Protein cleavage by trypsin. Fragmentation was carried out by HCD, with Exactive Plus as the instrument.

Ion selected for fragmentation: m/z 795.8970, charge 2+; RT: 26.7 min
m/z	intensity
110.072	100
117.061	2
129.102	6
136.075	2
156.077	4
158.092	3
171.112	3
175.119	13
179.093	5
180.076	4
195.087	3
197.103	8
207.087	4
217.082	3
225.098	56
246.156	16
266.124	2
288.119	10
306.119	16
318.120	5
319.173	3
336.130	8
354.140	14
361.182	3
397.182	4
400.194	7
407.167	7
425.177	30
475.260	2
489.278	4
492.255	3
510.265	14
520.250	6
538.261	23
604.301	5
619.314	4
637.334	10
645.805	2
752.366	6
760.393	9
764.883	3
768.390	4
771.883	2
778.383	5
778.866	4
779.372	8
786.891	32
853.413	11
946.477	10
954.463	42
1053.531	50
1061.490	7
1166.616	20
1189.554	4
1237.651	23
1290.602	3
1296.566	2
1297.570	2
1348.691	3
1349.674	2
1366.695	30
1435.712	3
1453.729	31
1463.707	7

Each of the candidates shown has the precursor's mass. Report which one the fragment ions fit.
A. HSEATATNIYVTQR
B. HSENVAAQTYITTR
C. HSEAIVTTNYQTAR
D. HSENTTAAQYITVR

C (HSEAIVTTNYQTAR).

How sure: 99%
Fragment ions: immonium H (110.072) | b2+ (225.098) | y9+ (1053.531) | y8+ (954.463) | prec-H2O++ (786.891) | y13+ (1453.729) | y12+ (1366.695) | b4+ (425.177) | b5+ (538.261) | y11+ (1237.651) | y10+ (1166.616) | y2+ (246.156) | b3+ (354.140) | a5+ (510.265) | y1+ (175.119) | y7+ (853.413) | SEA internal (288.119) | b6+ (637.334) | a2+ (197.103) | b3-H2O+ (336.130) | b4-H2O+ (407.167) | b5-H2O+ (520.250) | y6+ (752.366) | b6-H2O+ (619.314) | b2-H2O+ (207.087) | a4+ (397.182) | y13-H2O+ (1435.712) | SE internal (217.082) | y1-NH3+ (158.092) | y12-H2O+ (1348.691) | immonium Y (136.075) | y4+ (475.260) | y12-NH3+ (1349.674)